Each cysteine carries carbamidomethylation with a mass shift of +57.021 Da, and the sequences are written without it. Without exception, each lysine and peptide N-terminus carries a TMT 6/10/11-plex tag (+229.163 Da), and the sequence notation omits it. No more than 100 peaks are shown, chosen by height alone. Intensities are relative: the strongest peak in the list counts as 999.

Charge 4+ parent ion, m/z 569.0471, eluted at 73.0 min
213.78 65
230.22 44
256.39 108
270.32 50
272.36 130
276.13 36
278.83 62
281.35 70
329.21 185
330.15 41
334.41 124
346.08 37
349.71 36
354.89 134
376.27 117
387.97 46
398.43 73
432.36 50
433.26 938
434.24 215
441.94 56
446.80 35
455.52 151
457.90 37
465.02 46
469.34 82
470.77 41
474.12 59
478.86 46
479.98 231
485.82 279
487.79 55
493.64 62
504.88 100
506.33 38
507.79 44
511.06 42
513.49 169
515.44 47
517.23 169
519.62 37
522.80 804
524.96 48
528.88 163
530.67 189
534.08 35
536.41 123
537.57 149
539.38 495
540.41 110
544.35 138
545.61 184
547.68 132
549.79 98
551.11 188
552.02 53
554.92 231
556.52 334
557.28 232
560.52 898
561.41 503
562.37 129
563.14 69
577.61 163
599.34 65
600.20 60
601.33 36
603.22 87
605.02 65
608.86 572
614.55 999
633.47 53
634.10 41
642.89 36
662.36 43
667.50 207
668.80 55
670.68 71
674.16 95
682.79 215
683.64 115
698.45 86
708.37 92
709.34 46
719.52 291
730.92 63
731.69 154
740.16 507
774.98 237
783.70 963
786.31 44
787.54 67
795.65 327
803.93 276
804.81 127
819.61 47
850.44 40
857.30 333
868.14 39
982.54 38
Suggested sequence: VPLQQNFQDNQFQGK plus an aluminium ion in place of three protons (+23.958 Da), site not determined, probability 90%
Source protein: Neutrophil gelatinase-associated lipocalin (LCN2, P80188)
Explained peaks: b1 (329.21); y4++ (354.89); y1 (376.27); y2 (433.26); y2 M+1 (434.24); b7++ (528.88); b3 (539.38); b3 M+1 (540.41); y3-NH3 (544.35); y7++ (545.61); y3 (561.41); y3 M+1 (562.37); b9++ (662.36); b4 (667.50); y9++ (682.79); y4 (708.37); y4 M+1 (709.34); b10++ (719.52); y10++ (740.16); b11++ (783.70); b5 (795.65); y11++ (803.93); b12++ (857.30)

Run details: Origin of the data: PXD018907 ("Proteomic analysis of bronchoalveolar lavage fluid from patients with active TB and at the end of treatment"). The material is from Homo sapiens. Recorded for this sample: material: bronchoalveolar lavage fluid supernatant; mixed groups: active TB pretreatment and end of treatment in one TMT set; extract: albumin and IgG depleted, C18 StageTip fractionated peptides; fraction: fraction 7. The protein sample was treated with trypsin for digestion. Fragmentation by CID; spectra measured on Orbitrap Fusion Lumos. Fragment tolerance: 0.5 m/z.